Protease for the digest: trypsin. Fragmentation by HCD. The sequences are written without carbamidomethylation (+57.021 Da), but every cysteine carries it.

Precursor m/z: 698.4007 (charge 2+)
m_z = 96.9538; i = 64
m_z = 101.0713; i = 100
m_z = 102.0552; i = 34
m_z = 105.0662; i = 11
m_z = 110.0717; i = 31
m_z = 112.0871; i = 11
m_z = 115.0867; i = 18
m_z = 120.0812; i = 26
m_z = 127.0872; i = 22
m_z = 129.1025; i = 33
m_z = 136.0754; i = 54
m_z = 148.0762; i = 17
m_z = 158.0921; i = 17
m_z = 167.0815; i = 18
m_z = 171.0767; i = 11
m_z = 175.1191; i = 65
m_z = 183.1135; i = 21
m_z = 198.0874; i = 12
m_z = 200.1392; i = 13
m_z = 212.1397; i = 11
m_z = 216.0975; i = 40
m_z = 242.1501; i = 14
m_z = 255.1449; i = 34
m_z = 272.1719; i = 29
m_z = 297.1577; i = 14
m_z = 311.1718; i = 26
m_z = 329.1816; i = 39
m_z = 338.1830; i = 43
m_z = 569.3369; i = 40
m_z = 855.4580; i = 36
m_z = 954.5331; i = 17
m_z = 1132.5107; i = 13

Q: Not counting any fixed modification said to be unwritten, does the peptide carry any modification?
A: No, none to report.

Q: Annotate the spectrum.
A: 175.1191 is y1; 272.1719 is y2; 569.3369 is y5; 855.4580 is y8; 954.5331 is y9; 329.1816 is b3; 158.0921 is y1-NH3; 255.1449 is y2-NH3; 183.1135 is b2-H2O; 311.1718 is b3-H2O; 101.0713 is imm(Q); 112.0871 is imm(R-NH3)

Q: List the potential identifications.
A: LSQLVNTAPSIPR (prob. 99%)